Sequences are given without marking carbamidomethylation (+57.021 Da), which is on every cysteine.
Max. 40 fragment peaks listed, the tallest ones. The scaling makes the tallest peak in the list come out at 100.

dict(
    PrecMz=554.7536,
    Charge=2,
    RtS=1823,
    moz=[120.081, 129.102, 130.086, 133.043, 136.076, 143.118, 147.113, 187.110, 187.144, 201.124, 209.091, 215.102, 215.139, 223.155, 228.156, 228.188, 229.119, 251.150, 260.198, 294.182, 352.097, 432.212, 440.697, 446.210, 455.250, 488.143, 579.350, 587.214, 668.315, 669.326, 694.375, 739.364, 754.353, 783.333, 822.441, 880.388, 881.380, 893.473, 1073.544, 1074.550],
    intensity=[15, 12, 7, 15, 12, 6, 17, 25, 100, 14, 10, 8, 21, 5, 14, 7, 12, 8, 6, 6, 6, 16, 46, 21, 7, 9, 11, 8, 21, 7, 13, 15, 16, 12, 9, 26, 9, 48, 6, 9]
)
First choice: IDPDCDVFK [secure, 99%]
Molecular formula: C48H73N11O17S
Theoretical neutral mass: 1107.4907 Da
Precursor neutral mass: 1107.493 Da
Order taken from the database: I1-D2, C5-V7
Peak identities: 440.697 -> y7++, 880.388 -> y7, 668.315 -> y5, 147.113 -> y1, 120.081 -> immonium F, 133.043 -> immonium C(cam), 201.124 -> a2, 229.119 -> b2, 129.102 -> y1-H2O, 783.333 -> y6, 488.143 -> int(DPDC), 587.214 -> int(PDCDV), 130.086 -> y1-NH3, 294.182 -> y2
Apparently also in the isolation window: TIAQDYGVLK, charge 2, m/z 554.31; its peaks: 215.139 -> b2, 260.198 -> y2, 579.350 -> y5, 694.375 -> y6, 822.441 -> y7, 893.473 -> y8

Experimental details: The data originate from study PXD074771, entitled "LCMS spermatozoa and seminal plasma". The origin of the sample is Equus caballus. Digestion enzyme: trypsin. Precursors were fragmented using HCD; instrument: Q Exactive HF.